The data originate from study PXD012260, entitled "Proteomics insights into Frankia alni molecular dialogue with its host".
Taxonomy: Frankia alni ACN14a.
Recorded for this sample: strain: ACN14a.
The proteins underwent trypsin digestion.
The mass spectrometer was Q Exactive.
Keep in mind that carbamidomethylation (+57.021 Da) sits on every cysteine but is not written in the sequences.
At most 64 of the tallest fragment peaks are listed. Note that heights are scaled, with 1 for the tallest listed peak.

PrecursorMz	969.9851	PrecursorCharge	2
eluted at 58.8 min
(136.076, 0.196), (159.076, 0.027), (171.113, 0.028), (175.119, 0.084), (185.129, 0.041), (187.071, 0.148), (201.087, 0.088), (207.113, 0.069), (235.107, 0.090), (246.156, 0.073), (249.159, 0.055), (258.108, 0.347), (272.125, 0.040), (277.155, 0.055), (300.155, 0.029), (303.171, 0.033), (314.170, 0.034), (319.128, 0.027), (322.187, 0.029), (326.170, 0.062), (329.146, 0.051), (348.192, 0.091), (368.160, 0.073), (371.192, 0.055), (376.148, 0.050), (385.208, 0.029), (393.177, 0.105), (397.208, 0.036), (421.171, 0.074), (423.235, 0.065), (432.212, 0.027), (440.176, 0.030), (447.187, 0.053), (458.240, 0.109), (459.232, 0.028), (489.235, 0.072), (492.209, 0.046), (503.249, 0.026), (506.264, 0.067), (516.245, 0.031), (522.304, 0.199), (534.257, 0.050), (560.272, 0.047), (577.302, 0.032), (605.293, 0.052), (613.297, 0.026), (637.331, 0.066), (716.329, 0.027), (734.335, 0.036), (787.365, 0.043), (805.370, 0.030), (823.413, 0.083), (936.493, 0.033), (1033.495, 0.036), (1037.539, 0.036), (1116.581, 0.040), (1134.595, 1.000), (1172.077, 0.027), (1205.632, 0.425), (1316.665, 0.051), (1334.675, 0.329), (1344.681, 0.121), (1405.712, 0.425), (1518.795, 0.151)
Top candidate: GEAYLAEAPTLWDVTFR
Conf.: very high, 99%
Chemical formula: C90H131N21O27
Theoretical neutral mass: 1937.9523 Da
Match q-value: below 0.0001
Source protein: Valine--tRNA ligase (valS, Q0RP11)
Position in protein: 202-218
Neutral mass: 1937.956 Da
Residues whose order the peaks leave open: G1-E2
Identified fragments: 175.12 y1, 322.19 y2, 423.24 y3, 522.30 y4, 637.33 y5, 823.41 y6, 936.49 y7, 1037.54 y8, 1134.60 y9, 1205.63 y10, 1334.68 y11, 1405.71 y12, 1518.80 y13, 187.07 b2, 258.11 b3, 421.17 b4, 534.26 b5, 605.29 b6, 734.34 b7, 805.37 b8, 1116.58 y9-18, 1316.67 y11-18, 516.25 b5-18, 716.33 b7-18, 787.37 b8-18, 159.08 a2, 393.18 a4, 506.26 a5, 577.30 a6, 185.13 LA internal, 201.09 EA internal, 207.11 AY-28 internal, 235.11 AY internal, 249.16 YL-28 internal, 272.13 AEA internal, 277.16 YL internal, 314.17 LAE internal, 348.19 AYL internal, 385.21 LAEA internal, 613.30 PTLWD internal, 136.08 Y immonium